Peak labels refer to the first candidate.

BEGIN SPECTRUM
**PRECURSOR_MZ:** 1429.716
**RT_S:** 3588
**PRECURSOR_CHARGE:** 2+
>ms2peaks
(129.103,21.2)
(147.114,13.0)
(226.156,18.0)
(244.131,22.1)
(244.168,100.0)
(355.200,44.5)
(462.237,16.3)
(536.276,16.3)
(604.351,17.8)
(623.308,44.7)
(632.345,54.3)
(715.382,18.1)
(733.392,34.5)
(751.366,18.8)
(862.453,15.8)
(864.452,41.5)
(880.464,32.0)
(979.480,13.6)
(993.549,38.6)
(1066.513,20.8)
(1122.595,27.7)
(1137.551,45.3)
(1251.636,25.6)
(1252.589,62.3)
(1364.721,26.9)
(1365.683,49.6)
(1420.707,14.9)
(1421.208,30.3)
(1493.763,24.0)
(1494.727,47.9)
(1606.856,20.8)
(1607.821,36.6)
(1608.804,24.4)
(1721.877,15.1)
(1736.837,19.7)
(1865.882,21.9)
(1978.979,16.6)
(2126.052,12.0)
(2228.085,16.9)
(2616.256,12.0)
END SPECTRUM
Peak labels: y1-H2O at 129.103, y1 at 147.114, y2-H2O at 226.156, b2 at 244.131, y2 at 244.168, y3-H2O at 355.200, b4 at 462.237, y4 at 536.276, a6 at 604.351, y5 at 623.308, b6 at 632.345, b7-H2O at 715.382, b7 at 733.392, y6 at 751.366, b8-H2O at 862.453, y7 at 864.452, b8 at 880.464, y8 at 979.480, b9 at 993.549, y9 at 1066.513, b10 at 1122.595, y10 at 1137.551, b11 at 1251.636, y11 at 1252.589, b12 at 1364.721, parent-H2O++ at 1420.707, parent-NH3++ at 1421.208, b13 at 1493.763, b14 at 1606.856, b15 at 1721.877, y15 at 1736.837, y16 at 1865.882, y17 at 1978.979, y18 at 2126.052
Proposed peptides:
1. KDFAGLTFLEELEIDASDLQSYEPK | high
Modifications: none
Protein's organism: Homo sapiens
Observed mass: 2857.417 Da

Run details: The sample was prepared from Homo sapiens. Protease used: trypsin. Ions fragmented via HCD.